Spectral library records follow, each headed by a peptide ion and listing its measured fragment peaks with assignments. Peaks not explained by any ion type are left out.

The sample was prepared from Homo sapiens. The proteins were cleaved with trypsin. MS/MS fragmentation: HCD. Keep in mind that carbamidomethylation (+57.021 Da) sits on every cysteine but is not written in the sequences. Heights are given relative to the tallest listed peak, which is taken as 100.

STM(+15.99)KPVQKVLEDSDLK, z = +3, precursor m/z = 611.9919
101.071 <8> = imm. Q
102.055 <5> = imm. E
129.102 <100> = y1-H2O
130.086 <25> = y1-NH3
147.112 <29> = y1
161.092 <8> = a2
171.076 <4> = b2-H2O
189.086 <9> = b2
242.185 <6> = y2-H2O
260.196 <32> = y2
316.148 <2> = internal SDL
325.185 <8> = internal PVQ
375.222 <2> = y3
447.133 <4> = internal EDSD
453.280 <5> = internal KPVQ
462.251 <8> = y4
552.346 <5> = internal PVQKV
577.281 <4> = y5
665.428 <3> = internal PVQKVL
706.320 <7> = y6
788.395 <2> = b7
819.405 <21> = y7
918.472 <8> = y8
1046.560 <4> = y9
Assignment confidence: secure, 99%

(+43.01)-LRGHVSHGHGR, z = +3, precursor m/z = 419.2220
110.072 <74> = imm. H
112.087 <6> = imm. R-NH3
129.102 <10> = a1
167.093 <4> = internal GH-CO
175.119 <14> = y1
195.088 <12> = internal GH
197.104 <11> = internal SH-CO
213.613 <11> = y4++
225.098 <9> = internal SH
232.140 <13> = y2
254.143 <22> = b4++
282.143 <67> = y5++
303.677 <12> = b5++
313.198 <5> = b2
316.654 <10> = y6-H2O++
325.659 <41> = y6++
338.188 <7> = b6-H2O++
347.194 <23> = b6++
369.199 <23> = y3
375.193 <14> = y7++
406.716 <8> = b7-H2O++
413.219 <36> = precursor-H2O+++
413.551 <38> = precursor-NH3+++
415.722 <9> = b7++
426.221 <100> = y4
444.231 <6> = b8++
472.233 <5> = y9++
472.734 <6> = y9++ iso1
479.284 <7> = a4
490.253 <5> = b4-NH3
507.279 <74> = b4
541.273 <4> = b10++
541.774 <7> = y10-NH3++
550.288 <5> = y10++
563.278 <38> = y5
578.353 <24> = a5
606.345 <30> = b5
632.297 <10> = y6-H2O
650.308 <37> = y6
665.380 <5> = a6
675.367 <17> = b6-H2O
693.377 <26> = b6
Assignment confidence: secure, 99%